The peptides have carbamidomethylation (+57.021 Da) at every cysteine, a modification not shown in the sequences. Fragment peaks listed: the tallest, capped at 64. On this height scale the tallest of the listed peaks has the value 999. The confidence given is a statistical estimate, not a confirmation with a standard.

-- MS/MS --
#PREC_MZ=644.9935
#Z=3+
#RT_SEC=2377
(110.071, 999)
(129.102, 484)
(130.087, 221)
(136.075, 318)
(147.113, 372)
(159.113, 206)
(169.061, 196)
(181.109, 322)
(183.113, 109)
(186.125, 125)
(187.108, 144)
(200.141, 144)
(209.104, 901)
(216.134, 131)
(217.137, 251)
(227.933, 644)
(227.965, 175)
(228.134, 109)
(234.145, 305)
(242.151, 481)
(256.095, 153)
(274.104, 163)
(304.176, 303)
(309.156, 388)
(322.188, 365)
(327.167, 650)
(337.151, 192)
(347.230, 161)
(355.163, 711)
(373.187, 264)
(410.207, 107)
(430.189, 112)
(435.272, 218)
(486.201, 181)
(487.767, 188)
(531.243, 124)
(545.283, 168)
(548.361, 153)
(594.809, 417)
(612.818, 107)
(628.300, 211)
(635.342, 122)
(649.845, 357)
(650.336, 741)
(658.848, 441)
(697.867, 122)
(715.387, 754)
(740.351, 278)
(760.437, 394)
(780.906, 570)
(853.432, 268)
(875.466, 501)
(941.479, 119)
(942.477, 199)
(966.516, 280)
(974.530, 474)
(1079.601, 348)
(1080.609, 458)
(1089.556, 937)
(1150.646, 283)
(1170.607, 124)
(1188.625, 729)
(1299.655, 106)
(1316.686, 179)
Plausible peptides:
1. EGSVMLQVDVDTERGGLK - 0.99
Modified residues: none | Formula: C80H137N23O30S | Calculated mass: 1931.9622 Da | Error: -1.8 ppm | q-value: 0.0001 | Measured neutral mass: 1931.959 Da | Order not shown by the fragments: E1-S3, T12-G15, G16-L17
Peak assignments: 129.102 y1-H2O; 130.087 y1-NH3; 147.113 y1; 159.113 y3²⁺; 169.061 b2-H2O; 187.108 internal-SV; 200.141 internal-QV-CO; 228.134 internal-QV; 242.151 internal-LQ; 256.095 b3-H2O; 274.104 b3; 355.163 b4-H2O; 486.201 b5-H2O; 487.767 y9²⁺; 545.283 y10²⁺; 594.809 y11²⁺; 649.845 y12-H2O²⁺; 650.336 y12-NH3²⁺; 658.848 y12²⁺; 715.387 y13²⁺; 760.437 y7; 780.906 y14²⁺; 875.466 y8; 974.530 y9; 1089.556 y10; 1170.607 y11-H2O; 1188.625 y11; 1299.655 y12-NH3; 1316.686 y12
Looks chimeric with: HALIIYDDLSK, charge 2, m/z 644.35; its peaks: 209.104 b2; 234.145 y2; 322.188 b3; 347.230 y3; 435.272 b4; 548.361 b5; 740.351 y6; 853.432 y7; 941.479 b8; 966.516 y8; 1079.601 y9; 1150.646 y10

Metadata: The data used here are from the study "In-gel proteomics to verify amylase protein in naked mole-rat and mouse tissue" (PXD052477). The study's record names Mus musculus and Heterocephalus glaber. Sample conditions: extract: in-gel tryptic digest. Peptides were produced with trypsin as the protease. MS instrument: Orbitrap Exploris 480 | fragmentation: HCD.